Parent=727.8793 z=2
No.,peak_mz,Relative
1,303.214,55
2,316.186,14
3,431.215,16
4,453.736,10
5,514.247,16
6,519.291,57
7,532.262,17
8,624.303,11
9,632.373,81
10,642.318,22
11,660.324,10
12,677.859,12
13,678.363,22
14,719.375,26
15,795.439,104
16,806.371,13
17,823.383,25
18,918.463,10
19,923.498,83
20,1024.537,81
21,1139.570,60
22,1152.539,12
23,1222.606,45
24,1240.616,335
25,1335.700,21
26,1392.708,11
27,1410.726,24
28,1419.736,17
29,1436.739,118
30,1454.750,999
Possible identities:
* TLTDTQYLTDKR (99%)
Modifications: none | Error: +1.9 ppm | Explained intensity: 91% | Bond coverage: 8 of 11 | Observed mass: 1453.744 Da | Order not shown by the fragments: T1-L2, T9-D10, K11-R12
Assignments: 303.21 y2+ | 316.19 b3+ | 431.22 b4+ | 453.74 y7-NH3++ | 514.25 b5-H2O+ | 519.29 y4+ | 532.26 b5+ | 632.37 y5+ | 642.32 b6-H2O+ | 660.32 b6+ | 719.38 prec-NH3++ | 795.44 y6+ | 806.37 b7-NH3+ | 823.38 b7+ | 918.46 b8-H2O+ | 923.50 y7+ | 1024.54 y8+ | 1139.57 y9+ | 1152.54 b10+ | 1222.61 y10-H2O+ | 1240.62 y10+ | 1335.70 y11-H2O+ | 1454.75 prec+

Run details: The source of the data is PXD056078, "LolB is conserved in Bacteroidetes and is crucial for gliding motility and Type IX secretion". The sample originates from Flavobacterium johnsoniae. Digestion of the proteins employed trypsin. Instrument: timsTOF Pro.